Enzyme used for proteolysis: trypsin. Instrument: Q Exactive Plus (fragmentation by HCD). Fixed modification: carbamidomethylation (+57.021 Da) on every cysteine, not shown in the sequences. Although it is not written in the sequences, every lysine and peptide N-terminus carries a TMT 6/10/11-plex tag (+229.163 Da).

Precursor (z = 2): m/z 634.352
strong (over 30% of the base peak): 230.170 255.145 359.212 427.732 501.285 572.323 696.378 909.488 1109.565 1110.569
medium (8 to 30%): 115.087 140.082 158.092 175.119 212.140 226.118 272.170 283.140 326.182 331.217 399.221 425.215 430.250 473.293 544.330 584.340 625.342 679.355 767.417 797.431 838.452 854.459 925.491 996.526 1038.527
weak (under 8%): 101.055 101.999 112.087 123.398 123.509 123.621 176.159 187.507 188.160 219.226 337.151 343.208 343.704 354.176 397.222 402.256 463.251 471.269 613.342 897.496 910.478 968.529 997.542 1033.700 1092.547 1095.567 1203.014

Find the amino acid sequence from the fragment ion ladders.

Precursor: m/z 634.352; charge: 2+; neutral mass: 1266.689 Da.

From the C-terminus, the y series, with water plus one proton (19.018) as its origin:
y1 175.119: +156.101 = R
y2 272.170: +97.051 = P
y3 343.208: +71.038 = A
y 471.269: +128.061 = a gap that fits Q, or A + G (order open)
y 696.378: +225.109 = a gap that fits P + Q (order open)
y 767.417: +71.039 = A
y 838.452: +71.035 = A
y 909.488: +71.036 = A
Delta (MH+ - last y): 358.21 = E with the terminal +229.16

Here is the b series, read from the N-terminus and starting from a proton (1.007):
b1 359.212: +358.205 = E with the terminal +229.16
b2 430.250: +71.038 = A
b3 501.285: +71.035 = A
b4 572.323: +71.038 = A
b6 797.431: +225.108 = a gap that fits P + Q (order open)
b7 854.459: +57.028 = G
b8 925.491: +71.032 = A
b9 996.526: +71.035 = A
From the end of the b ladder to the whole peptide (MH+, less water): 253.16 = a gap that fits P + R (order open)

Result: EAAA{225.108}GAAPR, incomplete where a mass is shown.

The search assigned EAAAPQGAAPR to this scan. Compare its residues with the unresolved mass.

- PQ: calculated 225.111, observed 225.108
Calculated mass 1266.688 Da; observed 1266.689 Da.

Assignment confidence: very high, 99%
Peak labels: y1 (175.12), y2 (272.17), y3 (343.21), y5 (471.27), y7 (696.38), y8 (767.42), y9 (838.45), y10 (909.49), b1 (359.21), b2 (430.25), b3 (501.29), b4 (572.32), b6 (797.43), b7 (854.46), b8 (925.49), b9 (996.53), y1-NH3 (158.09), y2-NH3 (255.15), y3-NH3 (326.18), y4-NH3 (397.22), y7-NH3 (679.36), a1 (331.22), a2 (402.26), a3 (473.29), a4 (544.33), a8 (897.50), a9 (968.53), precursor-H2O++ (625.34), int. PQ (226.12), int. PQG (283.14), int. APQG (354.18), int. PQGAA (425.22), Imm-R-NH3 (112.09), whole tag (230.17)